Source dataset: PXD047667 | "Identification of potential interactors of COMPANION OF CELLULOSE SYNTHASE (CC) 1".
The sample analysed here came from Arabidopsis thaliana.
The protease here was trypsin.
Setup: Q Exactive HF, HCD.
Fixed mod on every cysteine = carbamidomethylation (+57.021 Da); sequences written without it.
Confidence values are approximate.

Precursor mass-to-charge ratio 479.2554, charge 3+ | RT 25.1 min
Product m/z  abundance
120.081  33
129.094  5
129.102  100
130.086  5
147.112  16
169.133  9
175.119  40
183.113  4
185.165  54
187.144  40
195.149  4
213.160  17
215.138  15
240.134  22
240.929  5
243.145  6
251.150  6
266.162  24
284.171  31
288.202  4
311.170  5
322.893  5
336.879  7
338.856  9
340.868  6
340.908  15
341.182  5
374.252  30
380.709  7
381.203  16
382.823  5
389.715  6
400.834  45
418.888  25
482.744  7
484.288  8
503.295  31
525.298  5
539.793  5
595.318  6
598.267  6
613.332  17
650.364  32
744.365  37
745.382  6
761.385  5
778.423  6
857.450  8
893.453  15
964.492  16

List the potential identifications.
#1 EKTLADQFEAKR 0.99

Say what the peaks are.
* 120.081 = imm F
* 175.119 = y1
* 240.134 = b2-H2O
* 243.145 = y4-H2O²⁺
* 341.182 = b3-H2O
* 374.252 = y3
* 380.709 = y6-H2O²⁺
* 381.203 = y6-NH3²⁺
* 389.715 = y6²⁺
* 482.744 = y8²⁺
* 503.295 = y4
* 650.364 = y5
* 778.423 = y6
* 893.453 = y7
* 964.492 = y8